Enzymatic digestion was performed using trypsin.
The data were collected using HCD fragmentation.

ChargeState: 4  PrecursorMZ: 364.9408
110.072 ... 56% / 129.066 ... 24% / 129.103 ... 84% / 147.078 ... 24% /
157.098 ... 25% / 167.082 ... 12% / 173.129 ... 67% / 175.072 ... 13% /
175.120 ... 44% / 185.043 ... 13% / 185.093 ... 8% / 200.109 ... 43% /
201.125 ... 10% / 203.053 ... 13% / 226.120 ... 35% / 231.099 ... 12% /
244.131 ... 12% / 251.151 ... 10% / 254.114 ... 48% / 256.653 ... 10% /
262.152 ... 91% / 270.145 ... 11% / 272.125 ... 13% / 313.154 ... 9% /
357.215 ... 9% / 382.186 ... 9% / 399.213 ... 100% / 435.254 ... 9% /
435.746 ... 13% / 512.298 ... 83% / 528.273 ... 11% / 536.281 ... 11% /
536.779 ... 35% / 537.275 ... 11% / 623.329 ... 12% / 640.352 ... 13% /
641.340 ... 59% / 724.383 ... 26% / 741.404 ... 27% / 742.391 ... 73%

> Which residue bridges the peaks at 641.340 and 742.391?
The gap is 101.051, which matches threonine (T), residue mass 101.048.

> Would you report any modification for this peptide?
Yes, this peptide carries deamidation on Q9.

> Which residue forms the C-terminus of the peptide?
Arginine, written R.

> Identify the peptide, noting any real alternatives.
{"PSSLSDKTQ[+0.9840]LHSR": "99%"}

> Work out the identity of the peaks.
175.120 y(1) | 262.152 y(2) | 399.213 y(3) | 200.109 y(3)++ | 512.298 y(4) | 256.653 y(4)++ | 641.340 y(5) | 742.391 y(6) | 435.746 y(7)++ | 536.779 y(9)++ | 185.093 b(2) | 272.125 b(3) | 382.186 y(3)-NH3 | 623.329 y(5)-H2O | 724.383 y(6)-H2O | 167.082 b(2)-H2O | 254.114 b(3)-H2O | 157.098 a(2) | 244.131 a(3) | 147.078 SS-CO internal | 173.129 SL-CO internal | 175.072 SS internal | 201.125 SL internal | 231.099 TQ[+0.9840] internal | 251.151 LH internal | 110.072 Imm-H

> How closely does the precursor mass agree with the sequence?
+1.6 ppm, based on a calculated m/z of 364.9402.

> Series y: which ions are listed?
y1, y2, y3, y4, y5, y6, y7 and y9.